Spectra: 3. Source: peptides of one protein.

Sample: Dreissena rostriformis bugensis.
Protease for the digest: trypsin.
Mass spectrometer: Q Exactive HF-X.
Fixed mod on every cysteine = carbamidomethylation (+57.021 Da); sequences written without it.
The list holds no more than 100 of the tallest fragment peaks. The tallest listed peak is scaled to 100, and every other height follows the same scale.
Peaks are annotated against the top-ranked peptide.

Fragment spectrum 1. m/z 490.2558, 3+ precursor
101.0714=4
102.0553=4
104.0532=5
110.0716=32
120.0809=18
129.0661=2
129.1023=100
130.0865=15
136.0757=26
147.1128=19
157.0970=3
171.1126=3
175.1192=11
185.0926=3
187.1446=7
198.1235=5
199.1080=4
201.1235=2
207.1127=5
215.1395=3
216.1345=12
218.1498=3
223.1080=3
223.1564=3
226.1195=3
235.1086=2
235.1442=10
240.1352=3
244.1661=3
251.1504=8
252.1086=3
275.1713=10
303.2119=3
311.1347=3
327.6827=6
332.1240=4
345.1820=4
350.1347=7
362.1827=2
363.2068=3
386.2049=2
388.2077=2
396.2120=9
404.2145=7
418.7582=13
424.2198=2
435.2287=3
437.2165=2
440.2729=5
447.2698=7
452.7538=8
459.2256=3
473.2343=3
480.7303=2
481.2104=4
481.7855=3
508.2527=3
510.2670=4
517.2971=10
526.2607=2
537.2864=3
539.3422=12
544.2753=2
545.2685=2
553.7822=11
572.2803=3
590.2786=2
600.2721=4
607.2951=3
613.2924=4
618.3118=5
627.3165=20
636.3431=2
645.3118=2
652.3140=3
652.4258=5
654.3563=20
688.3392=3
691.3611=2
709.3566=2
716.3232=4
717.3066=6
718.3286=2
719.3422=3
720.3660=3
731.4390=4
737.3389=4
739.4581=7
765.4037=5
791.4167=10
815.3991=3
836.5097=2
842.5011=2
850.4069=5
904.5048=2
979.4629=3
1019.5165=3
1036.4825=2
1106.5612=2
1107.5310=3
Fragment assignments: y1 at 147.1128, y2 at 218.1498, y3 at 275.1713, y4 at 404.2145, y5 at 517.2971, y6 at 654.3563, y6(2+) at 327.6827, y7 at 791.4167, y7(2+) at 396.2120, y8 at 904.5048, y8(2+) at 452.7538, y9(2+) at 510.2670, y10 at 1106.5612, y10(2+) at 553.7822, y11(2+) at 627.3165, y12(2+) at 691.3611, b2 at 216.1345, b3 at 363.2068, b7 at 815.3991, y1-18 at 129.1023, y1-17 at 130.0865, y2-17 at 201.1235, y4-18 at 386.2049, y6-18 at 636.3431, y10-17(2+) at 545.2685, y11-18(2+) at 618.3118, b2-18 at 198.1235, b2-17 at 199.1080, internal FSD-18 at 332.1240, internal FSD at 350.1347, internal LHH at 388.2077, internal HLEG at 437.2165, imm E at 102.0553, imm H at 110.0716, imm F at 120.0809
Candidates:
#1 SKFSDLHHLEGAK, 0.99

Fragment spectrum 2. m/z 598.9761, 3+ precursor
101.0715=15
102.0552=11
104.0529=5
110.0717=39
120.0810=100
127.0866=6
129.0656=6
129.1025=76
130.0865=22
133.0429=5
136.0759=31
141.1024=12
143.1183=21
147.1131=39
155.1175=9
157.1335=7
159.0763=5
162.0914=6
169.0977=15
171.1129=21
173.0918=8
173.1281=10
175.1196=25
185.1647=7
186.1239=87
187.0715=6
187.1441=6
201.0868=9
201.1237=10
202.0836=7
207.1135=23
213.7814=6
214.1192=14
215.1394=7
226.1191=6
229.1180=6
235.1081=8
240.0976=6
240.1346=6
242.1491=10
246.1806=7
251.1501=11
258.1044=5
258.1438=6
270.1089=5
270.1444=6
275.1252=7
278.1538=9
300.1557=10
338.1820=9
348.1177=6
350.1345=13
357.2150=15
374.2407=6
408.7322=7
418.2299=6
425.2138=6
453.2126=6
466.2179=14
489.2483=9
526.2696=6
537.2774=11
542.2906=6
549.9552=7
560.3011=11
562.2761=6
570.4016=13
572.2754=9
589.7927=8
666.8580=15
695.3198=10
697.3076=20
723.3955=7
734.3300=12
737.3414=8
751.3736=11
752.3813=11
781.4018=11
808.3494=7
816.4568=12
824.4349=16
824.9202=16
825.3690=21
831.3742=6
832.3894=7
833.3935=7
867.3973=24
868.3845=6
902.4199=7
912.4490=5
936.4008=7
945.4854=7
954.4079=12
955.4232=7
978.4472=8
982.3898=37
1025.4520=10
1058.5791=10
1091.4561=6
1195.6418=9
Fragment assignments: y1 at 147.1131, y2 at 246.1806, y3 at 374.2407, y5 at 560.3011, y8 at 816.4568, y8(2+) at 408.7322, y9 at 945.4854, y10 at 1058.5791, y11 at 1195.6418, y12(2+) at 666.8580, y13(2+) at 723.3955, y15(2+) at 824.4349, y15(3+) at 549.9552, b2 at 235.1081, b3 at 350.1345, b6 at 737.3414, b15(2+) at 824.9202, y1-18 at 129.1025, y1-17 at 130.0865, y3-17 at 357.2150, y5-18 at 542.2906, a2 at 207.1135, internal LEG at 300.1557, internal SDLH at 453.2126, imm Q at 101.0715, imm E at 102.0552, imm H at 110.0717, imm F at 120.0810
Candidates:
#1 FSDLHHLEGAKADQVK, 0.99

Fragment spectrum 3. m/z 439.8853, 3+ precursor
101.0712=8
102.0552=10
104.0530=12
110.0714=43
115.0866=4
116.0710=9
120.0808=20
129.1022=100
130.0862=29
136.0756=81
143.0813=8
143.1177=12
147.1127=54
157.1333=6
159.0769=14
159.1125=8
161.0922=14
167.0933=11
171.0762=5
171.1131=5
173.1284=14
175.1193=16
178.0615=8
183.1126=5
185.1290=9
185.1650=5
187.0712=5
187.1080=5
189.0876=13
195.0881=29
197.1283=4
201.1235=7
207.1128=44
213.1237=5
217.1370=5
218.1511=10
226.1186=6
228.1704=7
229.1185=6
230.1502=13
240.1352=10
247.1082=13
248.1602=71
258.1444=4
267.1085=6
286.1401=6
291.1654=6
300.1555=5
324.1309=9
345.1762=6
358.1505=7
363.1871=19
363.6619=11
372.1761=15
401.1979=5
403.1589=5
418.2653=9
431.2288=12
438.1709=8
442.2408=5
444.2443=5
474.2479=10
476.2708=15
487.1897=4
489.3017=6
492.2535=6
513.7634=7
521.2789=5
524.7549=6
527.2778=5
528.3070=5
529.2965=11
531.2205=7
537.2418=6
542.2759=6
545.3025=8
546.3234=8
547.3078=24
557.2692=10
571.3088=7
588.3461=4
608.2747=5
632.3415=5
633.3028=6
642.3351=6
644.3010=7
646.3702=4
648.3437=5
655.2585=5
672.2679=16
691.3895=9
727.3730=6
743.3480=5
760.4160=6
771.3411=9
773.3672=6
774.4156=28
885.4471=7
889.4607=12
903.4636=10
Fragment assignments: y1 at 147.1127, y2 at 248.1602, y3 at 363.1871, y4 at 476.2708, y5 at 547.3078, y6 at 646.3702, y7 at 760.4160, y8 at 889.4607, y9(2+) at 513.7634, y10(2+) at 542.2759, b6 at 672.2679, b7 at 771.3411, y1-18 at 129.1022, y1-17 at 130.0862, y2-18 at 230.1502, y2-17(2+) at 116.0710, y3-18 at 345.1762, y5-18 at 529.2965, a2 at 207.1128, a7 at 743.3480, internal ALD at 300.1555, internal GHE at 324.1309, internal YGH at 358.1505, internal GHEN at 438.1709, internal YGHE at 487.1897, imm E at 102.0552, imm H at 110.0714, imm Y at 136.0756
Candidates:
#1 AYGHENVALDTK, 0.99

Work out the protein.
EF-hand domain-containing protein (DPMN_065614, A0A9D3YXI5, Dreissena polymorpha).

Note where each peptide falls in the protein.
SKFSDLHHLEGAK (35-47), FSDLHHLEGAKADQVK (37-52), AYGHENVALDTK (125-136).

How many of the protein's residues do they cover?
Sequence coverage: 30/180 residues, 17%.